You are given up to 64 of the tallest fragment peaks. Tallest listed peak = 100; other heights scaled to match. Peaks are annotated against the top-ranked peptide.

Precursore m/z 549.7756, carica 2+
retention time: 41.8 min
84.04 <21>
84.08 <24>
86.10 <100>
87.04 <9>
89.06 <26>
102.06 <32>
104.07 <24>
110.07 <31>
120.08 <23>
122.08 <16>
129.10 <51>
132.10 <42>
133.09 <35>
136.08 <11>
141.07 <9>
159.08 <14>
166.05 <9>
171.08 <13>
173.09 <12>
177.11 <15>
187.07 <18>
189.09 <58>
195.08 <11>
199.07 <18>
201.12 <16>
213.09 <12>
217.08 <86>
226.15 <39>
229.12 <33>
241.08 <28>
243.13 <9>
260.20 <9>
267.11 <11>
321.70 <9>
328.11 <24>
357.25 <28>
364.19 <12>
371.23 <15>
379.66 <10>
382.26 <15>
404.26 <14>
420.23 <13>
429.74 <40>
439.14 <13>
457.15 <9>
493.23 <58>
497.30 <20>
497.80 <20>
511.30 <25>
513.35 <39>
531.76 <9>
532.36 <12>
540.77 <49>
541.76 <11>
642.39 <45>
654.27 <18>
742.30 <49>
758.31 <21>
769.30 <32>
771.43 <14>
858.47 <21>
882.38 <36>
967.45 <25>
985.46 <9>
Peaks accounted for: 132.10 is y1 +L, 260.20 is y2 +K, 357.25 is y3 +P, 513.35 is y4 +R, 642.39 is y5 +E, 321.70 is y5^2+, 771.43 is y6 +E, 858.47 is y7 +S, 429.74 is y7^2+, 241.08 is b2 +(pyro)-QE, 328.11 is b3 +S, 457.15 is b4 +E, 742.30 is b6 +ER, 967.45 is b8 +PK, 439.14 is b4-H2O, 84.04 is a1, 213.09 is a2, 540.77 is parent-H2O^2+, 382.26 is RPK internal, 511.30 is ERPK internal, 84.08 is immonium K-NH3, 86.10 is immonium L/I, 102.06 is immonium E
ID: (pyro)-QESEERPKL [0.99]
Modifications: cyclisation to pyroglutamate on the N-terminus; Precursor error: +1.2 ppm; Matched intensity: 43%; Backbone bonds with an ion: 7 of 8; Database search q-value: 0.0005; Protein: Heat shock 70 kDa protein 4 (HSPA4, P34932); Organism: Homo sapiens; Observed mass: 1097.537 Da; Order taken from the database: Q1-E2

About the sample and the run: Source species: Homo sapiens. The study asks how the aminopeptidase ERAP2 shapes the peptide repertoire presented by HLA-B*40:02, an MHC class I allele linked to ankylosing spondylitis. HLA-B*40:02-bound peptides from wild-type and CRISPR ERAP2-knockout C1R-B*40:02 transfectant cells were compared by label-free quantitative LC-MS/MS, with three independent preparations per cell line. Sample details: strain: HMy2.C1R transfected with HLA-B*40:02; material: B lymphoblastoid cells; extract: HLA class I-bound peptides (W6/32 immunoaffinity, acid elution). Was there a digestion step? No, the peptides were measured without protease treatment. Fragmentation by HCD; spectra measured on Q Exactive.